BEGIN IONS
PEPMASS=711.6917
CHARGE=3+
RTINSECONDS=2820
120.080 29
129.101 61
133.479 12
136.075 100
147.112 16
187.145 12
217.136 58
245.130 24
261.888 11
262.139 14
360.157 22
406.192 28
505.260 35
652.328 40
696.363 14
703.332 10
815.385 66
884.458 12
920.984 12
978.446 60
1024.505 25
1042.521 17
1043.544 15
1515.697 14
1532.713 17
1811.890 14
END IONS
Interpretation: MLDLKPADGTLYYFVGSDK
Chance of being right: 99%
Theoretical neutral mass: 2132.0500 Da; Precursor error: +1.5 ppm; Explained intensity: 86%; Cleavages seen: 12 of 18; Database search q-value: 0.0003; Precursor neutral mass: 2132.053 Da; Order taken from the database: M1-L2, L4-K5, P6-D8, G9-T10, G16-S17
Ions assigned: 120.080 is Imm-F; 129.101 is y1-H2O; 136.075 is Imm-Y; 147.112 is y1; 217.136 is a2; 245.130 is b2; 262.139 is y2; 360.157 is b3; 406.192 is y4; 505.260 is y5; 652.328 is y6; 815.385 is y7; 884.458 is b8; 978.446 is y8; 1024.505 is b10-H2O; 1042.521 is b10; 1515.697 is y14-NH3; 1532.713 is y14

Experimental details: Digestion was done with trypsin. The spectra come from Orbitrap Exploris 480, and fragmentation was by HCD.